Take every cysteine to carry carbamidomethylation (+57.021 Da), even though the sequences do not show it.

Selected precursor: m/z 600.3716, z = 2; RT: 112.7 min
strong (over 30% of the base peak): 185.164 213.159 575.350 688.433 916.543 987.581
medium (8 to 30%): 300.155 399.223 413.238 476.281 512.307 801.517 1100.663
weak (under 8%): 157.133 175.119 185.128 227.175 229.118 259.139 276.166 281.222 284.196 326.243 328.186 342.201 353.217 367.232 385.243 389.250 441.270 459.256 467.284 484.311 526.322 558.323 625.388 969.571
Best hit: VLADLLISLSR
Conf.: 0.99
Mods: none
Monoisotopic mass: 1198.7285 Da
Precursor error: +0.1 ppm
Bonds covered: 7 of 10
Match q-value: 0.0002
Protein match: CUB and sushi domain-containing protein 3 (Csmd3, A0A2B4RTT9)
Species: Stylophora pistillata
Peak assignments: int LA-CO = 157.133; y1 = 175.119; int LA = 185.128; a2 = 185.164; b2 = 213.159; int LL = 227.175; int DL = 229.118; b3 = 284.196; int LAD = 300.155; int DLL = 342.201; b4 = 399.223; int LADL = 413.238; a5 = 484.311; b5 = 512.307; y5-NH3 = 558.323; y5 = 575.350; b6 = 625.388; y6 = 688.433; y7 = 801.517; y8 = 916.543; y9-H2O = 969.571; y9 = 987.581; y10 = 1100.663

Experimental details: Digestion protease: trypsin. Acquisition instrument: Q Exactive HF.